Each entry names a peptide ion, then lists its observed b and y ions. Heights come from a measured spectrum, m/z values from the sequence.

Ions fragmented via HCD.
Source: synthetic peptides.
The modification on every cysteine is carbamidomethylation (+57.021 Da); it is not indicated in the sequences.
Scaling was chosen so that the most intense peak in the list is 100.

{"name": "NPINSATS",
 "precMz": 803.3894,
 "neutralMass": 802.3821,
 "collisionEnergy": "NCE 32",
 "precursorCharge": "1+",
 "peak_list": [[207.098,4.0,"y(2)+"],[212.103,24.0,"b(2)+"],[278.135,2.0,"y(3)+"],[325.187,100.0,"b(3)+"],[439.230,25.0,"b(4)+"],[479.210,5.0,"y(5)+"],[526.262,14.0,"b(5)+"],[597.299,9.0,"b(6)+"],[689.346,10.0,"y(7)+"],[698.347,7.0,"b(7)+"]]}

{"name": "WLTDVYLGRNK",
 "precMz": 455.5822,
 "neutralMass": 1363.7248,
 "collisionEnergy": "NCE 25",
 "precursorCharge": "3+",
 "peak_list": [[147.113,1.0,"y(1)+"],[294.185,5.0,"y(5)++"],[300.171,9.0,"b(2)+"],[375.716,9.0,"y(6)++"],[425.251,19.0,"y(7)++"],[474.278,26.0,"y(4)+"],[482.764,14.0,"y(8)++"],[516.245,2.0,"b(4)+"],[533.288,100.0,"y(9)++"],[587.362,24.0,"y(5)+"],[589.830,72.0,"y(10)++"],[615.314,2.0,"b(5)+"],[750.426,17.0,"y(6)+"],[849.494,3.0,"y(7)+"],[964.521,3.0,"y(8)+"]]}

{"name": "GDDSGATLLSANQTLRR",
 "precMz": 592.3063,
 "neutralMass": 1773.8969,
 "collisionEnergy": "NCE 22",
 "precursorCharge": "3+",
 "peak_list": [[173.056,19.0,"b(2)+"],[288.083,14.0,"b(3)+"],[375.115,13.0,"b(4)+"],[432.136,5.0,"b(5)+"],[473.265,5.0,"y(8)++"],[503.173,5.0,"b(6)+"],[529.807,13.0,"y(9)++"],[636.873,51.0,"y(11)++"],[672.391,26.0,"y(12)++"],[700.902,100.0,"y(13)++"],[717.305,2.0,"b(8)+"],[744.418,63.0,"y(14)++"],[801.932,71.0,"y(15)++"]]}

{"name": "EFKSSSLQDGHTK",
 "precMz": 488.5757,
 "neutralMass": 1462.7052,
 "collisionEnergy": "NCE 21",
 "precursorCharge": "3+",
 "peak_list": [[147.113,12.5,"y(1)+"],[248.160,12.5,"y(2)+"],[343.167,25.0,"y(6)++"],[390.200,6.2,"b(7)++"],[399.709,12.5,"y(7)++"],[442.241,25.0,"y(4)+"],[486.741,6.2,"y(9)++"],[530.257,12.5,"y(10)++"],[557.268,100.0,"y(5)+"],[594.304,37.5,"y(11)++"],[608.783,12.5,"b(11)++"],[659.307,6.2,"b(12)++"],[666.309,18.8,"b(6)+"],[667.839,6.2,"y(12)++"],[685.326,75.0,"y(6)+"],[779.393,12.5,"b(7)+"]]}

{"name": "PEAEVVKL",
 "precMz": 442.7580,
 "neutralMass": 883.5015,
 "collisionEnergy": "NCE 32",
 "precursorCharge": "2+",
 "peak_list": [[132.102,82.0,"y(1)+"],[227.103,55.0,"b(2)+"],[260.197,59.0,"y(2)+"],[298.140,40.0,"b(3)+"],[427.182,100.0,"b(4)+"],[526.251,47.0,"b(5)+"],[625.319,22.0,"b(6)+"],[787.456,41.0,"y(7)+"]]}

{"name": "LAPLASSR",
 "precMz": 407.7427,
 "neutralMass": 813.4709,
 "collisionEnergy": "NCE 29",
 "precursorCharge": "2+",
 "peak_list": [[175.119,3.0,"y(1)+"],[185.128,11.0,"b(2)+"],[262.151,1.0,"y(2)+"],[282.181,5.0,"b(3)+"],[315.682,100.0,"y(6)++"],[349.183,10.0,"y(3)+"],[351.201,2.0,"y(7)++"],[420.220,91.0,"y(4)+"],[533.304,52.0,"y(5)+"],[630.357,53.0,"y(6)+"],[701.394,3.0,"y(7)+"]]}

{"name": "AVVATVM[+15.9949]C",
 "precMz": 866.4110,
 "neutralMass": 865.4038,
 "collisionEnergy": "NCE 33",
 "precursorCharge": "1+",
 "peak_list": [[171.113,17.0,"b(2)+"],[179.048,4.0,"y(1)+"],[270.181,30.0,"b(3)+"],[326.084,100.0,"y(2)+"],[341.218,9.0,"b(4)+"],[425.152,21.0,"y(3)+"],[442.266,17.0,"b(5)+"],[526.200,5.0,"y(4)+"],[541.334,5.0,"b(6)+"],[597.237,3.0,"y(5)+"],[696.305,3.0,"y(6)+"]]}

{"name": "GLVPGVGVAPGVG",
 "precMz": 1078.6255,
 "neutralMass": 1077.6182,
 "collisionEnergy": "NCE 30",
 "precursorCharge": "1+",
 "peak_list": [[171.113,3.1,"b(2)+"],[175.108,3.1,"y(2)+"],[232.129,1.6,"y(3)+"],[270.181,4.7,"b(3)+"],[329.182,78.1,"y(4)+"],[400.219,54.7,"y(5)+"],[424.255,21.9,"b(5)+"],[523.324,23.4,"b(6)+"],[556.309,1.6,"y(7)+"],[580.345,35.9,"b(7)+"],[655.377,1.6,"y(8)+"],[679.414,25.0,"b(8)+"],[750.451,60.9,"b(9)+"],[809.452,100.0,"y(10)+"],[908.520,3.1,"y(11)+"],[1003.594,7.8,"b(12)+"]]}

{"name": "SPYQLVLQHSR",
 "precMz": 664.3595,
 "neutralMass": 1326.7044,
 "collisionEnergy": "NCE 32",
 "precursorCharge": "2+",
 "peak_list": [[175.119,33.0,"y(1)+"],[185.092,36.0,"b(2)+"],[262.151,22.0,"y(2)+"],[348.155,32.0,"b(3)+"],[399.210,27.0,"y(3)+"],[476.214,94.0,"b(4)+"],[527.268,38.0,"y(4)+"],[589.298,61.0,"b(5)+"],[620.844,15.0,"y(10)++"],[640.353,78.0,"y(5)+"],[688.366,10.0,"b(6)+"],[739.421,100.0,"y(6)+"],[852.505,99.0,"y(7)+"],[980.564,74.0,"y(8)+"],[1143.627,43.0,"y(9)+"],[1153.600,5.0,"b(10)+"]]}

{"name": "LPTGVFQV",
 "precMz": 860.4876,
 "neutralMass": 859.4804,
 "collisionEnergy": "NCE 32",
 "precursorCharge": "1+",
 "peak_list": [[211.144,32.0,"b(2)+"],[246.145,19.0,"y(2)+"],[312.192,10.0,"b(3)+"],[369.213,49.0,"b(4)+"],[393.213,23.0,"y(3)+"],[468.282,100.0,"b(5)+"],[615.350,46.0,"b(6)+"],[650.351,6.0,"y(6)+"],[743.409,36.0,"b(7)+"],[747.404,60.0,"y(7)+"]]}

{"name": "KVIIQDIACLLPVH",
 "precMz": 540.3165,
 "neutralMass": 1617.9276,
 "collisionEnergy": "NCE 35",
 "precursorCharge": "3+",
 "peak_list": [[156.077,54.0,"y(1)+"],[228.171,3.0,"b(2)+"],[233.145,1.0,"y(4)++"],[255.145,7.0,"y(2)+"],[291.702,4.0,"b(5)++"],[341.255,12.0,"b(3)+"],[349.216,4.0,"b(6)++"],[352.198,100.0,"y(3)+"],[369.702,9.0,"y(6)++"],[405.221,1.0,"y(7)++"],[405.758,1.0,"b(7)++"],[441.276,1.0,"b(8)++"],[454.339,15.0,"b(4)+"],[465.282,33.0,"y(4)+"],[578.366,17.0,"y(5)+"],[582.397,7.0,"b(5)+"],[697.424,64.0,"b(6)+"],[738.397,19.0,"y(6)+"],[809.434,18.0,"y(7)+"],[810.508,14.0,"b(7)+"],[881.545,11.0,"b(8)+"],[1037.545,1.0,"y(9)+"],[1041.576,6.0,"b(9)+"],[1154.660,2.0,"b(10)+"]]}

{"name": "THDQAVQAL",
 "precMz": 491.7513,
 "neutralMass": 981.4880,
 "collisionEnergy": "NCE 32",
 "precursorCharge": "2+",
 "peak_list": [[132.102,44.0,"y(1)+"],[203.139,35.0,"y(2)+"],[239.114,14.0,"b(2)+"],[277.122,7.0,"b(5)++"],[326.656,9.0,"b(6)++"],[331.198,3.0,"y(3)+"],[354.141,10.0,"b(3)+"],[390.685,3.0,"b(7)++"],[426.204,2.0,"b(8)++"],[482.199,23.0,"b(4)+"],[553.237,100.0,"b(5)+"],[652.305,65.0,"b(6)+"],[780.363,26.0,"b(7)+"],[851.401,10.0,"b(8)+"]]}